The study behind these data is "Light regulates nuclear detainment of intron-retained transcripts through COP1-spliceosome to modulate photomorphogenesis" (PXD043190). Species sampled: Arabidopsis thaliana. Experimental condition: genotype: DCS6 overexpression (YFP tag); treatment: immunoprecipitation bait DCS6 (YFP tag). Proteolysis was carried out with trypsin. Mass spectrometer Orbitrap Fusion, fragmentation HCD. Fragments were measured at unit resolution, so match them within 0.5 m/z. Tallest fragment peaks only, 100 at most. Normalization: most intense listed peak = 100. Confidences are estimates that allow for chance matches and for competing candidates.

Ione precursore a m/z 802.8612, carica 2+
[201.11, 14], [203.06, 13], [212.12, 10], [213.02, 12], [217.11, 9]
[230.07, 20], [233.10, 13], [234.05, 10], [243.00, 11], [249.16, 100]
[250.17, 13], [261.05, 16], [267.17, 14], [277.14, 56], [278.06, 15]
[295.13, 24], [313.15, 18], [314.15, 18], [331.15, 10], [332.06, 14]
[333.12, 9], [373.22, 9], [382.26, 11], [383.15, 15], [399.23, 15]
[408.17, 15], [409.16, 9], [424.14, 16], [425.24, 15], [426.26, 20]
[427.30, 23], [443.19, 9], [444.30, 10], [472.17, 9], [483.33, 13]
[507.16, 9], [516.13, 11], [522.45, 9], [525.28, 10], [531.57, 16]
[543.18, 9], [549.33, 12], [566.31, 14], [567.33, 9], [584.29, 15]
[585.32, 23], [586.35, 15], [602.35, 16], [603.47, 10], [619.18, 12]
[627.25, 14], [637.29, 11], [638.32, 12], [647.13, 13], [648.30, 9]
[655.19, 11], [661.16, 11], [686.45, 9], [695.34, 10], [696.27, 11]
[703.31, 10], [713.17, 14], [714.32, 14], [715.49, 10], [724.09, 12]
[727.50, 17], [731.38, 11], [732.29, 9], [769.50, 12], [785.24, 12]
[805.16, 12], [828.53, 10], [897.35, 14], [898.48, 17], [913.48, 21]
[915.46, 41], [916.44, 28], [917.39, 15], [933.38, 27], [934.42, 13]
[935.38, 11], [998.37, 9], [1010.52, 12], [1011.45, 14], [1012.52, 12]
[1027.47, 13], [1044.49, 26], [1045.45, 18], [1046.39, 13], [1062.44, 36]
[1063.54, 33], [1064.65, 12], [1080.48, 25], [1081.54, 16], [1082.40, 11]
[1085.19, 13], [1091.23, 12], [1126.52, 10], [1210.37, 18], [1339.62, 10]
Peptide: QTTIGTEDSFFEMV
Conf.: firm, 99%
Chemical formula: C70H105N15O26S
Monoisotopic mass: 1603.7076 Da
Bond coverage: 8 of 13
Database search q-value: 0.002
Termini: one end was not made by the enzyme
Stretches of unproven order: Q1-T2, G5-T6, D8-S9, F11-E12, M13-V14
Marked peaks:
212.12  b2-18
213.02  b2-17
230.07  b2
249.16  y2
313.15  b3-18
314.15  b3-17
331.15  b3
426.26  b4-18
427.30  b4-17
444.30  b4
483.33  b5-18
525.28  y4
584.29  b6-18
585.32  b6-17
602.35  b6
731.38  b7
915.46  b9-18
933.38  b9
934.42  b9 isotope
1062.44  b10-18
1080.48  b10
1081.54  b10 isotope
1339.62  b12-17